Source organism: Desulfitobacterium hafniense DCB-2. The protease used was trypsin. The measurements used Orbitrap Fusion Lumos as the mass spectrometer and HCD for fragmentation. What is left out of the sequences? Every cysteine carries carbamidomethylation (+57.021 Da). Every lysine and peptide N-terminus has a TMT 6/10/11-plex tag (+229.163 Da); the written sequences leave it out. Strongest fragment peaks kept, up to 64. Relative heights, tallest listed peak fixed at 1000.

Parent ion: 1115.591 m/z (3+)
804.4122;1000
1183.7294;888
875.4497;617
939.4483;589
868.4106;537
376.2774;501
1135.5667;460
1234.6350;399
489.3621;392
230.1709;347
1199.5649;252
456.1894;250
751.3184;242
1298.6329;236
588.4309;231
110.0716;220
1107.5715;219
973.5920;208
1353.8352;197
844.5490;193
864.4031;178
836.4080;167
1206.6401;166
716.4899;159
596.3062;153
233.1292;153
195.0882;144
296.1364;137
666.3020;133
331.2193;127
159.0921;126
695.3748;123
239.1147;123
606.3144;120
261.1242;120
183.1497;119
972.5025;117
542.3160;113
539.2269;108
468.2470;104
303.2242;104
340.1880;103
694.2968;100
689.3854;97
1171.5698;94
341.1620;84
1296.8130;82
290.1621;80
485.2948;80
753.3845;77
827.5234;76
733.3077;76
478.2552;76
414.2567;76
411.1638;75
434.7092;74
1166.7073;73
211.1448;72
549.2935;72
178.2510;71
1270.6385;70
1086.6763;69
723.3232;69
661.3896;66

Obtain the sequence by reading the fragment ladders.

Precursor: m/z 1115.591; charge: 3+; neutral mass: 3343.751 Da.

Take water plus a proton (19.018) as the start and read the y series from the C-terminus:
y1 376.2774: +357.2596 = K(+229.16)
y2 489.3621: +113.0847 = L/I
y3 588.4309: +99.0688 = V
y4 716.4899: +128.0590 = Q
y5 844.5490: +128.0591 = Q
y6 973.5920: +129.0430 = E
y7 1086.6763: +113.0843 = L/I
y8 1183.7294: +97.0531 = P
y9 1296.8130: +113.0836 = L/I
y10 1353.8352: +57.0222 = G
Step from the final y ion to the whole peptide (MH+): 1990.92 = an unresolved gap

Beginning at a proton (1.007), read the b ions from the N-terminus:
b1 331.2193: +330.2120 = T with the terminal +229.16
b2 478.2552: +147.0359 = M(+15.99)
b3 549.2935: +71.0383 = A
b4 606.3144: +57.0209 = G
b5 753.3845: +147.0701 = F
b6 868.4106: +115.0261 = D
b7 939.4483: +71.0377 = A
b9 1199.5649: +260.1166 = a gap that could be L/I + M(+15.99), or P + Y
b10 1298.6329: +99.0680 = V

Joining the ladders at b 1298.6329 and y 1353.8352: 693.30 = an unresolved gap

The steps fix TM[Oxidation]AGFDA{260.1166}V{693.30}GLPLEQQVLK, where a mass stands for residues that they leave open. I and L are not distinguished.

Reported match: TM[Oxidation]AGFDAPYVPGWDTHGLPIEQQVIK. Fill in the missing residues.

PY accounts for the 260.1166 gap (calc. 260.116).
PGWDTH accounts for the 693.30 gap (calc. 693.287).
Its calculated mass is 3343.732 Da, and the precursor gives 3343.751.

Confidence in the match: high, 99%
Assigned peaks:
| m/z | ion |
|---|---|
| 110.0716 | immonium H |
| 159.0921 | immonium W |
| 183.1497 | int LP-CO |
| 195.0882 | int HG |
| 211.1448 | int LP |
| 230.1709 | tag ion |
| 233.1292 | int PY-CO |
| 239.1147 | int TH |
| 261.1242 | int PY |
| 296.1364 | int THG |
| 303.2242 | a1 |
| 331.2193 | b1 |
| 340.1880 | int PIE |
| 341.1620 | int PGW |
| 376.2774 | y1 |
| 411.1638 | int DTHG |
| 414.2567 | b2-CH4SO |
| 456.1894 | int PGWD |
| 468.2470 | int PIEQ |
| 478.2552 | b2 |
| 485.2948 | b3-CH4SO |
| 489.3621 | y2 |
| 542.3160 | b4-CH4SO |
| 549.2935 | b3 |
| 588.4309 | y3 |
| 596.3062 | int PIEQQ |
| 606.3144 | b4 |
| 689.3854 | b5-CH4SO |
| 694.2968 | int PGWDTH |
| 695.3748 | int PIEQQV |
| 716.4899 | y4 |
| 753.3845 | b5 |
| 804.4122 | b6-CH4SO |
| 827.5234 | y5-NH3 |
| 844.5490 | y5 |
| 868.4106 | b6 |
| 875.4497 | b7-CH4SO |
| 939.4483 | b7 |
| 972.5025 | b8-CH4SO |
| 973.5920 | y6 |
| 1086.6763 | y7 |
| 1135.5667 | b9-CH4SO |
| 1166.7073 | y8-NH3 |
| 1171.5698 | a9 |
| 1183.7294 | y8 |
| 1199.5649 | b9 |
| 1234.6350 | b10-CH4SO |
| 1270.6385 | a10 |
| 1296.8130 | y9 |
| 1298.6329 | b10 |
| 1353.8352 | y10 |